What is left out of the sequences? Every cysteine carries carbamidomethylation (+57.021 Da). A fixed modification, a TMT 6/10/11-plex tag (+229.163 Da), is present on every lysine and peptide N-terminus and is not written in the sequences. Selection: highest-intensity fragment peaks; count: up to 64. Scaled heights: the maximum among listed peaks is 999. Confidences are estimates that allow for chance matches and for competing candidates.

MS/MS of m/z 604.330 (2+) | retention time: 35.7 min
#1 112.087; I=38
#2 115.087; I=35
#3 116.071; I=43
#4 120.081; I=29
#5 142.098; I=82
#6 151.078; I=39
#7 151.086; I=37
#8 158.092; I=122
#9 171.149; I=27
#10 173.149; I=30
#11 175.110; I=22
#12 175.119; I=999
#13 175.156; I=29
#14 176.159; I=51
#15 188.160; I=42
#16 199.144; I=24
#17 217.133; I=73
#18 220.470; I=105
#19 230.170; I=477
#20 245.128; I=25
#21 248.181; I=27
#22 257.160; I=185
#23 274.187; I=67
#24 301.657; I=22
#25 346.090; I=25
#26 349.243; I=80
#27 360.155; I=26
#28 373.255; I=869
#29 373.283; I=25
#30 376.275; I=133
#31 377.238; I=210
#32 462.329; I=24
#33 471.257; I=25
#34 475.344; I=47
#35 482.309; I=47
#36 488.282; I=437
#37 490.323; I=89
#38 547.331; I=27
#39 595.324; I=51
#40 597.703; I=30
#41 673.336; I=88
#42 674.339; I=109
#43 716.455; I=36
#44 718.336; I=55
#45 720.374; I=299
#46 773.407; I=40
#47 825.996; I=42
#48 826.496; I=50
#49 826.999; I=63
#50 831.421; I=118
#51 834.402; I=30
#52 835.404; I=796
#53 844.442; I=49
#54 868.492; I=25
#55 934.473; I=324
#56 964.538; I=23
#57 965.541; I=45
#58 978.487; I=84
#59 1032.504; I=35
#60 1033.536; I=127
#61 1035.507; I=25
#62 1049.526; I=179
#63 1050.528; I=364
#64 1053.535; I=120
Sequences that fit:
#1 FLDDDVVR | 0.99
Modifications: only the fixed ones; Theoretical neutral mass: 1206.6447 Da; Share of listed intensity explained: 70%; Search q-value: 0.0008; Protein: Outer membrane protein assembly factor BamA (bamA, A0A6P1ZCM2); Position in protein: 175-182; Protein's organism: Oceanidesulfovibrio marinus; Residues the ladder does not order: none
Annotated peaks:
#1 112.087; I=38 = imm(R-NH3)
#2 115.087; I=35 = none
#3 116.071; I=43 = none
#4 120.081; I=29 = imm(F)
#5 142.098; I=82 = none
#6 151.078; I=39 = none
#7 151.086; I=37 = none
#8 158.092; I=122 = y1-NH3+
#9 171.149; I=27 = int. VV-CO
#10 173.149; I=30 = none
#11 175.110; I=22 = none
#12 175.119; I=999 = y1+
#13 175.156; I=29 = none
#14 176.159; I=51 = none
#15 188.160; I=42 = none
#16 199.144; I=24 = int. VV
#17 217.133; I=73 = none
#18 220.470; I=105 = none
#19 230.170; I=477 = whole tag
#20 245.128; I=25 = none
#21 248.181; I=27 = none
#22 257.160; I=185 = y2-NH3+
#23 274.187; I=67 = y2+
#24 301.657; I=22 = none
#25 346.090; I=25 = int. DDD
#26 349.243; I=80 = a1+
#27 360.155; I=26 = none
#28 373.255; I=869 = y3+
#29 373.283; I=25 = none
#30 376.275; I=133 = none
#31 377.238; I=210 = b1+
#32 462.329; I=24 = a2+
#33 471.257; I=25 = y4-NH3+
#34 475.344; I=47 = none
#35 482.309; I=47 = none
#36 488.282; I=437 = y4+
#37 490.323; I=89 = b2+
#38 547.331; I=27 = none
#39 595.324; I=51 = p-H2O++
#40 597.703; I=30 = none
#41 673.336; I=88 = none
#42 674.339; I=109 = none
#43 716.455; I=36 = none
#44 718.336; I=55 = y6+
#45 720.374; I=299 = b4+
#46 773.407; I=40 = none
#47 825.996; I=42 = none
#48 826.496; I=50 = none
#49 826.999; I=63 = none
#50 831.421; I=118 = y7+
#51 834.402; I=30 = none
#52 835.404; I=796 = b5+
#53 844.442; I=49 = none
#54 868.492; I=25 = none
#55 934.473; I=324 = b6+
#56 964.538; I=23 = none
#57 965.541; I=45 = none
#58 978.487; I=84 = none
#59 1032.504; I=35 = none
#60 1033.536; I=127 = b7+
#61 1035.507; I=25 = none
#62 1049.526; I=179 = none
#63 1050.528; I=364 = none
#64 1053.535; I=120 = none

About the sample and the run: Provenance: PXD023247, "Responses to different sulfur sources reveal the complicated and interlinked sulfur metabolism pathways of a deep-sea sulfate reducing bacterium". Organism(s): Oceanidesulfovibrio marinus. Recorded for this sample: run type: fraction series; strain: CS1; material: cells. Protein cleavage by trypsin. The measurements used Q Exactive Plus as the mass spectrometer and HCD for fragmentation.